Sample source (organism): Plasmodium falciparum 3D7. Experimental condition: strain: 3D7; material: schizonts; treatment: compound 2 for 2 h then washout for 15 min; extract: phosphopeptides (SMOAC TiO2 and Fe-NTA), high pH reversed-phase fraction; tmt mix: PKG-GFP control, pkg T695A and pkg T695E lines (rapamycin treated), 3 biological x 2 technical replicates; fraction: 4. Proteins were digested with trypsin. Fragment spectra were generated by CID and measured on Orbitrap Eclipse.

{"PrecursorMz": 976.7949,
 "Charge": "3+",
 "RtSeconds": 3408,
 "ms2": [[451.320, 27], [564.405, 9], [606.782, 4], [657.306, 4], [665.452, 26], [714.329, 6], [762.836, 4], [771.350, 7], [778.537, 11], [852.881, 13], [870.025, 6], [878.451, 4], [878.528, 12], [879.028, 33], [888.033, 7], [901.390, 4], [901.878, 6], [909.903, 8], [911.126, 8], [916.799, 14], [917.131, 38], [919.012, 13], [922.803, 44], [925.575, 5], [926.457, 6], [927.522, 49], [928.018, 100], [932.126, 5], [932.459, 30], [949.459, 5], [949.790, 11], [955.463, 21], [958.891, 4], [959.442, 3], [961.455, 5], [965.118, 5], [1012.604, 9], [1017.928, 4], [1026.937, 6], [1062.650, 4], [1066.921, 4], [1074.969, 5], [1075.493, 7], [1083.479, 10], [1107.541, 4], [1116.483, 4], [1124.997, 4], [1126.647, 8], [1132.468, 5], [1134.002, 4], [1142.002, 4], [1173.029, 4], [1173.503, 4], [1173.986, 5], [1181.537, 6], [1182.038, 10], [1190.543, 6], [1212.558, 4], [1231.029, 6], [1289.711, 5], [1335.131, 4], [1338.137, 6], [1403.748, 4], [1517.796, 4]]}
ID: [TMTpro]-S[Phospho]NETNENHTNNYNSM[Oxidation]ITIK[TMTpro]
Confidence: 0.75
Alternatives: [TMTpro]-SNET[Phospho]NENHTNNYNSM[Oxidation]ITIK[TMTpro] [0.25]
Observed mass: 2927.363 Da
Fragment annotation (top candidate):
| m/z | ion |
|---|---|
| 451.320 | y1 |
| 564.405 | y2 |
| 606.782 | b8-H3PO4^2+ |
| 657.306 | b9-H3PO4^2+ |
| 665.452 | y3 |
| 714.329 | b10-H3PO4^2+ |
| 771.350 | b11-H3PO4^2+ |
| 778.537 | y4 |
| 852.881 | b12-H3PO4^2+ |
| 878.451 | y12^2+ |
| 901.878 | b12^2+ |
| 909.903 | b13-H3PO4^2+ |
| 925.575 | y5 |
| 955.463 | prec-CH4SO^3+ |
| 958.891 | b13^2+ |
| 961.455 | b6-H3PO4 |
| 1012.604 | y6 |
| 1026.937 | b15-H3PO4^2+ |
| 1062.650 | y7-CH4SO |
| 1066.921 | b15-H2O^2+ |
| 1075.493 | b7-H3PO4 |
| 1083.479 | b16-H3PO4^2+ |
| 1107.541 | y16^2+ |
| 1126.647 | y7 |
| 1132.468 | b16^2+ |
| 1134.002 | b17-H3PO4^2+ |
| 1173.986 | b17-H2O^2+ |
| 1190.543 | b18-H3PO4^2+ |
| 1212.558 | b8-H3PO4 |
| 1231.029 | b18-NH3^2+ |
| 1289.711 | y8 |
| 1403.748 | y9 |
| 1517.796 | y10 |